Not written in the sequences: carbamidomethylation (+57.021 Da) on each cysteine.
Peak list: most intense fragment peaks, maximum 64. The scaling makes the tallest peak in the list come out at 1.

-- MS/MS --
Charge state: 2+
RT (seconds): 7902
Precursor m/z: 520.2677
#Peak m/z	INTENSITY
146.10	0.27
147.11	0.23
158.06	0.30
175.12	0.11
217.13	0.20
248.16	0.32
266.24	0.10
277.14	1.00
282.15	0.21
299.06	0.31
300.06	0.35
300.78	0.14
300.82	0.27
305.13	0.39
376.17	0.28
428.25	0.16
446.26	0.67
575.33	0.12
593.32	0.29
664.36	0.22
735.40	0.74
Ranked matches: {"[+26.0157]-MFAAFPTTK": "90%"}
Calculated monoisotopic mass: 1038.5208 Da
Precursor mass error: +0.0 ppm
Share of listed intensity explained: 71%
Backbone bonds with an ion: 7 of 8
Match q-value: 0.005
Order not fixed by the main ion series: P6-T7
Assignments:
147.11  y1
158.06  b1
248.16  y2
277.14  a2
305.13  b2
376.17  b3
428.25  y4-H2O
446.26  y4
575.33  y5-H2O
593.32  y5
664.36  y6
735.40  y7

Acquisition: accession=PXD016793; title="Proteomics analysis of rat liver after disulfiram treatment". Sample species: Rattus norvegicus. Experimental condition: strain: Sprague-Dawley; material: liver; treatment: disulfiram; dose: 100 mg/kg body weight; medium: standard diet; time: 12 weeks. The peptides come from proteins digested with trypsin. The peptide ions were fragmented by HCD; the mass spectrometer was Q Exactive.